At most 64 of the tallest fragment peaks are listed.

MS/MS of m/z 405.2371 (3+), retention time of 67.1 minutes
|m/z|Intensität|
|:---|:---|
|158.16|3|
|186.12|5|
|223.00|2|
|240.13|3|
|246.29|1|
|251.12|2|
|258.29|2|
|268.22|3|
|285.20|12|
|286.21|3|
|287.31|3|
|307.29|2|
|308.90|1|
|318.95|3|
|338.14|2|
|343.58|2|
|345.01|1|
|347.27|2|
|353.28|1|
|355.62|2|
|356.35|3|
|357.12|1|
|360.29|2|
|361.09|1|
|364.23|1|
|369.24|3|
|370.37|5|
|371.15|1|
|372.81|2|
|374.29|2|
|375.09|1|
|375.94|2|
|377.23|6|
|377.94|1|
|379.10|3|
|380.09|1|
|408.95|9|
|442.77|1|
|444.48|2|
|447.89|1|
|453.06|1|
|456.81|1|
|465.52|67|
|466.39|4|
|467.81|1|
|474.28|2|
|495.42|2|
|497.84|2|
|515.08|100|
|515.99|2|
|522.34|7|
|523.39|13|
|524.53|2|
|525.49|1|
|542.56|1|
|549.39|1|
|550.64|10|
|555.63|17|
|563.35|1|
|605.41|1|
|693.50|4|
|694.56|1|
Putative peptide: NAVLGSLDRLR
Estimated confidence: 99%
Lower-ranked matches: none
Chemical formula: C51H92N18O16
Theoretical neutral mass: 1212.6939 Da
Share of listed intensity explained: 59%
Backbone bonds with an ion: 4 of 10
Peaks accounted for:
408.95: y(7)++
465.52: y(8)++
515.08: y(9)++
550.64: y(10)++
186.12: b(2)+
285.20: b(3)+
268.22: b(3)-NH3+

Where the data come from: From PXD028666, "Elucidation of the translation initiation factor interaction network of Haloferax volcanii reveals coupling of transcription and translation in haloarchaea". The sample was obtained from Haloferax volcanii. Sample details: material: cytoplasmic extract, nickel affinity eluate; extract: His6-tag co-affinity isolation, tryptic digest. Digestion enzyme: trypsin. Peptides were fragmented with CID and the spectra were recorded on LTQ Orbitrap Velos. Fragment tolerance: 0.5 m/z.